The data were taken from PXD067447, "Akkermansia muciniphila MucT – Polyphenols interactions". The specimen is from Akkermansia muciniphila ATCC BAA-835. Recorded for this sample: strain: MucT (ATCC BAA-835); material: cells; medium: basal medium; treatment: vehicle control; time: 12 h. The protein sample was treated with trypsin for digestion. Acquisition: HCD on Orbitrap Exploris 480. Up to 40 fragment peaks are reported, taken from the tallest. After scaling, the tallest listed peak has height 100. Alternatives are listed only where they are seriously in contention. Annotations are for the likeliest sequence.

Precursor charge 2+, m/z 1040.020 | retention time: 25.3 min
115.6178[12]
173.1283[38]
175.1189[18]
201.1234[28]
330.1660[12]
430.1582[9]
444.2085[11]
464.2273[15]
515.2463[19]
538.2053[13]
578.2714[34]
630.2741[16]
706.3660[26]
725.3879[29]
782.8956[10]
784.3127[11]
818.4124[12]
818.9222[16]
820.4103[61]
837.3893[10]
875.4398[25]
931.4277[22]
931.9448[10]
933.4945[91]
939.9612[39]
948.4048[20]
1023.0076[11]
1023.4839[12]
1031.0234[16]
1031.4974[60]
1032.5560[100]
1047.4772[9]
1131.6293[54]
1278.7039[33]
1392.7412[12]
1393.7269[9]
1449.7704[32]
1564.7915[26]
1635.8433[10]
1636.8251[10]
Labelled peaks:
175.12 y(1) +R
464.23 y(4) +CSV
578.27 y(5) +N
706.37 y(6) +K
820.41 y(7) +N
933.49 y(8) +L
1032.56 y(9) +V
1131.63 y(10) +V
1278.70 y(11) +F
1392.74 y(12) +N
1449.77 y(13) +G
725.39 y(13)++
1564.79 y(14) +D
782.90 y(14)++
818.41 y(15)++ +A
875.44 y(16)++ +N
939.96 y(17)++ +E
201.12 b(2) +TV
330.17 b(3) +E
444.21 b(4) +N
515.25 b(5) +A
630.27 b(6) +D
948.40 b(9) +GNF
1047.48 b(10) +V
784.31 b(8)-NH3
173.13 a(2)
1031.50 precursor-NH3++
430.16 int ENAD
Peptide candidates:
1. TVENADGNFVVLNKNCSVR, confident
Modified residues: none; Elemental formula: C87H143N27O30S; Calculated mass: 2078.0215 Da; Explained intensity: 85%; Backbone bonds with an ion: 15 of 18; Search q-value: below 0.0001; Taxon: Akkermansia muciniphila